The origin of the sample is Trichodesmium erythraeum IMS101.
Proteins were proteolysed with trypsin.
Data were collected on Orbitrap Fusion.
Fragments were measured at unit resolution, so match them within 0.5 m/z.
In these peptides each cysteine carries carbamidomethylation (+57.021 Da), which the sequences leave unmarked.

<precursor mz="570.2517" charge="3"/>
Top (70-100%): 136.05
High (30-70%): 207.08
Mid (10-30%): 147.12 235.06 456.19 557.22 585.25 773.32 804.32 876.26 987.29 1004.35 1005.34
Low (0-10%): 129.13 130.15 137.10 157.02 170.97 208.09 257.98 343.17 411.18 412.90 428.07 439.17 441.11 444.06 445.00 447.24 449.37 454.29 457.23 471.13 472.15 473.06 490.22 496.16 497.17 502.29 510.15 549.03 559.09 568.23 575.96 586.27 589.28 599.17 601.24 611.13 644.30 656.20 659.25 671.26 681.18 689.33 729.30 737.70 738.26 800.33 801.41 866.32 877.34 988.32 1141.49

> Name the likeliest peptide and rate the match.
YALGYHQGCYGYEK 99%

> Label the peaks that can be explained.
y1 147.12
y3 439.17
y4 496.16
y5 659.25
y7 876.26
y8 1004.35
y9 1141.49
y11++ 681.18
y12++ 737.70
b2 235.06
b5 568.23
y1-H2O 129.13
y8-NH3 987.29
a2 207.08
y12-NH3++ or y12-H2O++ 729.30
Y immonium 136.05
y7 isotope 877.34
y8-NH3 isotope 988.32